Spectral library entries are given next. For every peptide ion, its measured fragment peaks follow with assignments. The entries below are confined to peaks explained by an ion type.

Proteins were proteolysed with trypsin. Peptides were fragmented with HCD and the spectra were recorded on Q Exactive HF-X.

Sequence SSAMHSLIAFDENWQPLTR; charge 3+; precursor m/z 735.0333
'102.057' '13' Imm-E
'120.083' '86' Imm-F
'147.079' '20' a2
'159.093' '25' Imm-W
'175.074' '24' b2
'175.122' '22' y1
'451.271' '23' int. HSLI
'486.310' '100' y4
'614.374' '27' y5
'714.331' '13' b7
'800.453' '22' y6
'827.420' '20' b8
'898.458' '21' b9
'914.502' '18' y7
Match confidence: 99%

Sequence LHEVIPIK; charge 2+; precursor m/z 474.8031
'110.073' '20' Imm-H
'129.104' '33' y1-H2O
'130.088' '28' y1-NH3
'147.115' '70' y1
'223.158' '23' a2
'251.153' '77' b2
'260.200' '7' y2
'345.208' '4' b6²⁺
'357.254' '72' y3
'366.181' '4' int. HEV
'380.197' '19' b3
'418.261' '100' y7²⁺
'470.339' '7' y4
'479.267' '36' b4
'564.355' '5' a5
'569.407' '11' y5
'592.353' '43' b5
'680.446' '6' y6-H2O
'689.409' '13' b6
'698.454' '53' y6
'802.489' '5' b7
'835.515' '4' y7
Match confidence: 99%

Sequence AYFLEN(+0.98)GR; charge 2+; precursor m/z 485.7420
'102.057' '5' Imm-E
'120.083' '49' Imm-F
'136.078' '80' Imm-Y
'158.094' '3' y1-NH3
'175.121' '9' y1
'207.116' '100' a2
'215.118' '2' y2-NH3
'215.142' '31' int. LE-CO
'232.143' '56' y2
'233.168' '19' int. FL-CO
'235.111' '43' b2
'243.137' '67' int. LE
'261.163' '8' int. FL
'283.148' '7' int. YF-CO
'311.142' '4' int. YF
'329.160' '3' y3-H2O
'330.145' '5' y3-NH3
'347.172' '22' y3
'382.181' '9' b3
'458.204' '3' y4-H2O
'459.190' '2' y4-NH3
'476.216' '46' y4
'589.302' '55' y5
'719.351' '2' y6-NH3
'736.372' '78' y6
'899.429' '3' y7
Match confidence: 99%